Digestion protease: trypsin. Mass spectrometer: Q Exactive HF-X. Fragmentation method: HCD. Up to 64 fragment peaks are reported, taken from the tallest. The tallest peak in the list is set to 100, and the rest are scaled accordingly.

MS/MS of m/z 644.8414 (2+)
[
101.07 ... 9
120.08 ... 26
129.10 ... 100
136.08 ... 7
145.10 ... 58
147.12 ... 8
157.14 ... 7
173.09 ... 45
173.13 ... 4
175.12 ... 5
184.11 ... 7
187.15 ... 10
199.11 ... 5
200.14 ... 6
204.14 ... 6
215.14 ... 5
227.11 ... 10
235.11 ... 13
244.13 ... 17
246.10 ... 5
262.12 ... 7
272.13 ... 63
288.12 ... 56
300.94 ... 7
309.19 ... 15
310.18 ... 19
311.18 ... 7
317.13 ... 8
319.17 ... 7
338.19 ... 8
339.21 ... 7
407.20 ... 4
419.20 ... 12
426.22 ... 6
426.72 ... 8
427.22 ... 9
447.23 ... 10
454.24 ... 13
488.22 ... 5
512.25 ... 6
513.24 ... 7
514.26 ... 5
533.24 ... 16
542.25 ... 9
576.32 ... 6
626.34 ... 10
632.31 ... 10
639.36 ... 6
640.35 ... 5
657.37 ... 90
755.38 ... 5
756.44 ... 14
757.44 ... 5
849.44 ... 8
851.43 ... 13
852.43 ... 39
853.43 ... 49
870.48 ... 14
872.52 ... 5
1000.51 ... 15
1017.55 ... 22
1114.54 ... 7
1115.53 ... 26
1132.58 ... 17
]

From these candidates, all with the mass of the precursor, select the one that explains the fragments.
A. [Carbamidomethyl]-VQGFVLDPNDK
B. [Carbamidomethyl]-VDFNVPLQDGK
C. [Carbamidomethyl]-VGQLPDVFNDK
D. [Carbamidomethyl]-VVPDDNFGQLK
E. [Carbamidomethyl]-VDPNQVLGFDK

Answer: B
Ion matches (b and y): 2 for A, 12 for B, 2 for C, 2 for D and 4 for E.

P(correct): 85%
Peak annotations:
101.07 imm. Q
120.08 imm. F
129.10 a1
147.12 y1
204.14 y2
244.13 a2
262.12 int FN
272.13 b2
319.17 y3
339.21 int PLQ
419.20 b3
447.23 y4
454.24 int PLQD
533.24 b4
632.31 b5
639.36 y6-H2O
657.37 y6
756.44 y7
870.48 y8
1017.55 y9
1132.58 y10